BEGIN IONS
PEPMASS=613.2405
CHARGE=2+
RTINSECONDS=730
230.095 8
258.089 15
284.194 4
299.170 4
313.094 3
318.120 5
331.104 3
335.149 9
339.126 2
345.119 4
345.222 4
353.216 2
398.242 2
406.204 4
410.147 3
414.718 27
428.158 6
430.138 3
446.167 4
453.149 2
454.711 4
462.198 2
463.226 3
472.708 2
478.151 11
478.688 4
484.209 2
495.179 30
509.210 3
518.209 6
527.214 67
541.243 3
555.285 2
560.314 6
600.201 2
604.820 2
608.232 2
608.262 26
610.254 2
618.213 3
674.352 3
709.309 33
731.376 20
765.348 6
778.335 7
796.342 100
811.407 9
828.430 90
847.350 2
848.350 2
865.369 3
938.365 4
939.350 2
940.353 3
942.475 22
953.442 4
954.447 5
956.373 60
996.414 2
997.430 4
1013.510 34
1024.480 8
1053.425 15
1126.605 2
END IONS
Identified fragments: y2 +C[+57.0215]R 335.149 | y3 +C[+57.0215] 495.179 | y4 +I 608.262 | y5 +T 709.309 | y6 +S 796.342 | y7 +C[+57.0215] 956.373 | y7(2+) 478.688 | y8 +P 1053.425 | y8(2+) 527.214 | b4 430.138 | b6 +ST 618.213 | y2-NH3 318.120 | y3-NH3 478.151 | y6-H2O 778.335 | y7-H2O 938.365 | y7-NH3 939.350 | y8-H2O(2+) 518.209 | b6-H2O 600.201 | internal PC[+57.0215]-CO 230.095 | internal PC[+57.0215] 258.089 | internal PC[+57.0215]S 345.119 | internal PC[+57.0215]ST 446.167 | internal C[+57.0215]STI 462.198 | y7-NH3 isotope 940.353
Hits:
#1 GDPC[+57.0215]STIC[+57.0215]C[+57.0215]R	99%
Chemical formula: C45H76N16O18S3
Calculated monoisotopic mass: 1224.4686 Da
Mass error: -1.7 ppm
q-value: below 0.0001
Taxon: Mus musculus
Residues whose order the peaks leave open: G1-D2, C9-R10
Looks chimeric with: VLANPGNSQVAR (2+, m/z 613.33): b3 284.194 | y3 345.222 | y5 560.314 | y6 674.352 | y7 731.376 | y8 828.430 | y9 942.475 | y10 1013.510

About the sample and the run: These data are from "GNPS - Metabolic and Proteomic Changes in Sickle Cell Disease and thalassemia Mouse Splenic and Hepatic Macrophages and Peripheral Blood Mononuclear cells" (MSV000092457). The sample was sourced from Mus musculus. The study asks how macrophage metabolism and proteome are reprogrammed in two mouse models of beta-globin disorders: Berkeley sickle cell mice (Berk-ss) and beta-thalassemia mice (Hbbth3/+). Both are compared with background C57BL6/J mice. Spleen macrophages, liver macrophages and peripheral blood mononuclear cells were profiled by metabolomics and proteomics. Recorded for this sample: material: spleen macrophages; health: beta-thalassemia; genotype: Hbbth3/+ (heterozygous beta1/beta2 globin deletion). Proteins were subjected to digestion with trypsin. The peptides were measured on timsTOF Pro 2.